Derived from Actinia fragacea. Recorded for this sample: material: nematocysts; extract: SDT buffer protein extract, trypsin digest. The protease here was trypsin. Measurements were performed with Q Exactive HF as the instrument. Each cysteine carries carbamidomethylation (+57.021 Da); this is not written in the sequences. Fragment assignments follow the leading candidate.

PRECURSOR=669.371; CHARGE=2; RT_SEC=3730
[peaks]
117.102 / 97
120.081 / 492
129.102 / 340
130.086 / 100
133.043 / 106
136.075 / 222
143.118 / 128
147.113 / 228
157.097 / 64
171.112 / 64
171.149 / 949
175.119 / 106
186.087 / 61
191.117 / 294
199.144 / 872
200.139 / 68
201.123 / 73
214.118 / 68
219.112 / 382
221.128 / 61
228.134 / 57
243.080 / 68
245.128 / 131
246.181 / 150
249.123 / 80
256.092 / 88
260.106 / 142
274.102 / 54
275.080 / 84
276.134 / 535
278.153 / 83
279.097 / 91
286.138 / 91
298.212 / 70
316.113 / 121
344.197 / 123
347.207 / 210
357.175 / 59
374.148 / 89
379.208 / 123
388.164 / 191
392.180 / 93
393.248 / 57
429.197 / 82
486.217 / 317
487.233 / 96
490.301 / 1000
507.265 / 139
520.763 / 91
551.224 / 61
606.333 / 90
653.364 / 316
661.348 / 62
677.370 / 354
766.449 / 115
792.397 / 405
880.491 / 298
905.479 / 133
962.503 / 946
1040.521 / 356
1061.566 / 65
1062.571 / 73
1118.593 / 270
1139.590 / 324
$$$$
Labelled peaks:
147.113: y1
246.181: y2
393.248: y3
490.301: y4
653.364: y5
766.449: y6
880.491: y7
1040.521: y8
520.763: y8 2+
1139.590: y9
199.144: b2
298.212: b3
129.102: y1-H2O
130.086: y1-NH3
171.149: a2
200.139: int(NL-CO)
228.134: int(NL)
245.128: int(PF)
260.106: int(VC)
275.080: int(CN)
344.197: int(PFV)
374.148: int(VCN)
388.164: int(CNL)
487.233: int(VCNL)
551.224: int(CNLY)
120.081: F immonium
133.043: C(cam) immonium
136.075: Y immonium
Top candidate: VVVCNLYPFVK - 99%
Share of listed intensity explained: 54%; Precursor neutral mass: 1336.727 Da; Residues the ladder does not order: none